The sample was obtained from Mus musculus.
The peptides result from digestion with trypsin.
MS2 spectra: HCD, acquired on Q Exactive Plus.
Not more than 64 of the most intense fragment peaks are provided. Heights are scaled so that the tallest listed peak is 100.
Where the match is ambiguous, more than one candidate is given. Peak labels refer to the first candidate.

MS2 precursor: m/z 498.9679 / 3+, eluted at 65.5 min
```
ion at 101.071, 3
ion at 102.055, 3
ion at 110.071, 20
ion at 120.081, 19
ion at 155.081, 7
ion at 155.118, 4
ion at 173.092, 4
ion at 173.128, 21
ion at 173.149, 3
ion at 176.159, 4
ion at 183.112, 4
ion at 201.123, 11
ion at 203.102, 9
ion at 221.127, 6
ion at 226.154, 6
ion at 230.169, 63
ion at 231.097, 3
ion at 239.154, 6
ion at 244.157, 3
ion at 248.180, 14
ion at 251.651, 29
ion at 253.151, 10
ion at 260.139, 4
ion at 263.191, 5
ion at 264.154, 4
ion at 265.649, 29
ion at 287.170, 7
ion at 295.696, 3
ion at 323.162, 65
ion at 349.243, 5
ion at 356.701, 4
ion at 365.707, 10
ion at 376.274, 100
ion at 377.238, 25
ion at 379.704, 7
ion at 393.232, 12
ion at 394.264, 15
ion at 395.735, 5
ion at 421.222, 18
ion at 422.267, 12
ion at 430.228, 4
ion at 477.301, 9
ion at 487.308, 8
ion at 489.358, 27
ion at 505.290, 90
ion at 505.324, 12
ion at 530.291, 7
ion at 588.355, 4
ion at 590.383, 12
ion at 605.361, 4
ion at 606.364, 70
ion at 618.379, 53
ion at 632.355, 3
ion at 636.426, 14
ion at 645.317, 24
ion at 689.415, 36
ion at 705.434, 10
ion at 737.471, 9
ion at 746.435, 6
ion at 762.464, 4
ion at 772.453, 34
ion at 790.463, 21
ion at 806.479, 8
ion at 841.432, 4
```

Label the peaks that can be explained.
y1 +K[TMT6plex]: 376.274
y3 +TE: 606.364
y4 +V: 705.434
y5 +T: 806.479
b1 +[TMT6plex]-F: 377.238
b2 +Q: 505.290
b3 +I: 618.379
b4 +A: 689.415
b5 +T: 790.463
y2-H2O: 487.308
y2-H2O 2+: 244.157
y3-H2O: 588.355
b5-H2O: 772.453
a1: 349.243
a2: 477.301
a3: 590.383
a5: 762.464
AT-H2O internal: 155.081
AT internal: 173.092
TV-CO internal: 173.128
TV-H2O internal: 183.112
TV internal: 201.123
TE-CO internal: 203.102
TE internal: 231.097
Q immonium: 101.071
E immonium: 102.055
F immonium: 120.081
tag ion: 230.169

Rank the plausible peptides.
- [TMT6plex]-FQIATVTEK[TMT6plex] 99%

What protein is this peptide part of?
Proteasome subunit beta type-4 (Psmb4, P99026), residues 232 to 240.

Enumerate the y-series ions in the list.
y1, y3, y4 and y5.

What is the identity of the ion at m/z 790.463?
The m/z 790.463 peak is b5, meaning the first 5 residues (FQIAT), charge 1+.

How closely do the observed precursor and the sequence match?
We calculate m/z 498.9693, so the error is -2.7 ppm.